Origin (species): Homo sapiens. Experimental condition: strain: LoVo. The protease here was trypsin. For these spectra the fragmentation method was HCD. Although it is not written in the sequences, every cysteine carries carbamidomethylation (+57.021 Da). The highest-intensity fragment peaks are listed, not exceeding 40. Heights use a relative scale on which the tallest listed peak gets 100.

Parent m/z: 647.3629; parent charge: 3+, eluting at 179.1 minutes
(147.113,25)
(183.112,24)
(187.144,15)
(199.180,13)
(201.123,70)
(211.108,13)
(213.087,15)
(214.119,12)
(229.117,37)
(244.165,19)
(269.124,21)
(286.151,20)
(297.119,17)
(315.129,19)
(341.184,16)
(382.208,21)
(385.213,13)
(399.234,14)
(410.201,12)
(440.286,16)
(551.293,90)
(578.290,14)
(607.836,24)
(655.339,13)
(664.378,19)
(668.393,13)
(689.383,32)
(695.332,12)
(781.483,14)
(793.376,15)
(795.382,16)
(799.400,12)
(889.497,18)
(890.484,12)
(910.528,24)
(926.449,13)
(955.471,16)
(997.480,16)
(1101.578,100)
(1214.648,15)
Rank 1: [Carbamyl]-EVVNKLIPDSIGKDIEK
Match probability: 70%
Alternative assignments: EVVNK[Carbamyl]LIPDSIGKDIEK, 20%
These differ only in where the modification sits.
Protein match: Small ribosomal subunit protein eS1 (RPS3A, P61247)
Protein positions: 183-199
Fragment annotation (first sequence):
(147.113,25) y1
(183.112,24) ?
(187.144,15) ?
(199.180,13) ?
(201.123,70) ?
(211.108,13) ?
(213.087,15) ?
(214.119,12) ?
(229.117,37) ?
(244.165,19) ?
(269.124,21) ?
(286.151,20) ?
(297.119,17) ?
(315.129,19) ?
(341.184,16) ?
(382.208,21) ?
(385.213,13) ?
(399.234,14) ?
(410.201,12) ?
(440.286,16) ?
(551.293,90) y10^2
(578.290,14) ?
(607.836,24) y11^2
(655.339,13) ?
(664.378,19) y12^2
(668.393,13) ?
(689.383,32) y6
(695.332,12) ?
(781.483,14) ?
(793.376,15) ?
(795.382,16) ?
(799.400,12) ?
(889.497,18) y8
(890.484,12) ?
(910.528,24) ?
(926.449,13) ?
(955.471,16) ?
(997.480,16) ?
(1101.578,100) y10
(1214.648,15) ?